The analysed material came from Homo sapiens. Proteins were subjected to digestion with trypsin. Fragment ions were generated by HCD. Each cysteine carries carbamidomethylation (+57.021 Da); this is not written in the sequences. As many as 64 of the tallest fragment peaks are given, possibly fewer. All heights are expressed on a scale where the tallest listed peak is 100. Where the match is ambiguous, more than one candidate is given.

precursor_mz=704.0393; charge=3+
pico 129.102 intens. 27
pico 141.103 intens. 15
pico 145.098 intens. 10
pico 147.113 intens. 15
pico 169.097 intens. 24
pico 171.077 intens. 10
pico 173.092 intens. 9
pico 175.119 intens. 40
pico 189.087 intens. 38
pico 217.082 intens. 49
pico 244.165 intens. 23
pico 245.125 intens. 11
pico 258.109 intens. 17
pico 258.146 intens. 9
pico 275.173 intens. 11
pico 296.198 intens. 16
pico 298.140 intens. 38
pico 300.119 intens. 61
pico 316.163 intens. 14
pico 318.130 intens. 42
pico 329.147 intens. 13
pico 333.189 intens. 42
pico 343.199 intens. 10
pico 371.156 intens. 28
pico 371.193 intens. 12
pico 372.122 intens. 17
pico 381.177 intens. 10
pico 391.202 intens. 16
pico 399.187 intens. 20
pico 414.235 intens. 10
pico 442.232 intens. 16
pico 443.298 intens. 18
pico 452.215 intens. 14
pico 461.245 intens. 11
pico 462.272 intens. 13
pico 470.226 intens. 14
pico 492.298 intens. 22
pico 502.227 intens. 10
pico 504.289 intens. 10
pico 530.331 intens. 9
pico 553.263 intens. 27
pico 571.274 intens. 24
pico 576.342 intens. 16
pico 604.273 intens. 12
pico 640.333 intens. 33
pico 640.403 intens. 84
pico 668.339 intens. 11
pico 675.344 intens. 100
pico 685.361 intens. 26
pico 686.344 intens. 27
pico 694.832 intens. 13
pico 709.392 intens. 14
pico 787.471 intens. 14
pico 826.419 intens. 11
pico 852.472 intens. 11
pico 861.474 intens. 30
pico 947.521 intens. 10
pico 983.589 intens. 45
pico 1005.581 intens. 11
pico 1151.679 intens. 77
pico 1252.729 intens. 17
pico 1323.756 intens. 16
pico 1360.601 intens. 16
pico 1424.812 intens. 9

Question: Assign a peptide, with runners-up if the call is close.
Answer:
- SETAPAETATPAPVEKSPAKK (99%)

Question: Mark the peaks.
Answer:
147.11	y1
443.30	y4
530.33	y5
787.47	y7
983.59	y9
492.30	y9^2
1151.68	y11
576.34	y11^2
1252.73	y12
1323.76	y13
1424.81	y14
861.47	y17^2
947.52	y19^2
217.08	b2
318.13	b3
129.10	y1-18
852.47	y17-18^2
300.12	b3-18
371.16	b4-18
189.09	a2
141.10	int AP-28
145.10	int TA-28
169.10	int AP
173.09	int TA
258.15	int EK
298.14	int PAE
371.19	int TATP
399.19	int ETAP
442.23	int EKSP
470.23	int PAETA
571.27	int PAETAT

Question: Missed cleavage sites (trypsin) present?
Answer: 2: after K16 and K20.

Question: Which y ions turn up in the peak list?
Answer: y1, y4, y5, y7, y9, y11, y12, y13, y14, y17 and y19.